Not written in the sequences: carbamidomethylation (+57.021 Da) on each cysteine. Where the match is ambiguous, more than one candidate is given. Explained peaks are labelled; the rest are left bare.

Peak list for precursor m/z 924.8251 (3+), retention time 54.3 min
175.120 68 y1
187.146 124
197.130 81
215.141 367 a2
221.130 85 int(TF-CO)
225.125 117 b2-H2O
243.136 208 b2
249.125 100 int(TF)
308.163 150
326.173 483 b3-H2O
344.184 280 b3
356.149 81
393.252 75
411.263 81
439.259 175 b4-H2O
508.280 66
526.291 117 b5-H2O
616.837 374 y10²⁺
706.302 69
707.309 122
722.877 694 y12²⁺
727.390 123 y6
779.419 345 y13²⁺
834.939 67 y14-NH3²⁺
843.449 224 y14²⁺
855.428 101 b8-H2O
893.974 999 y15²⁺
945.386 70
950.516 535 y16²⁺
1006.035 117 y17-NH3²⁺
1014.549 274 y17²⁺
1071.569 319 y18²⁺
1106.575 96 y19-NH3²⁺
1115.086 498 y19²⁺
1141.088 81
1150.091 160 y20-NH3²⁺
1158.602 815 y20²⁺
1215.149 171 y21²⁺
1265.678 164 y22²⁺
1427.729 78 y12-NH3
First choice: ELTLSSNQITQLPN[+0.9840]TTFRPMPNLR
Probability: 99%
Competing matches: none in contention
Mods: deamidation on N14 | Intensity explained: 89% | Bonds covered: 14 of 23 | Protein: Leucine-rich repeat transmembrane neuronal protein 1 (LRRTM1, Q86UE6) | Position in protein: 117-140 | Protein's organism: Homo sapiens | Measured neutral mass: 2771.453 Da | Residues the ladder does not order: E1-L2, P13-N14, T15-R18, P19-L23

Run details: The sample material stems from Homo sapiens. Digestion protease: trypsin. Fragmented by HCD.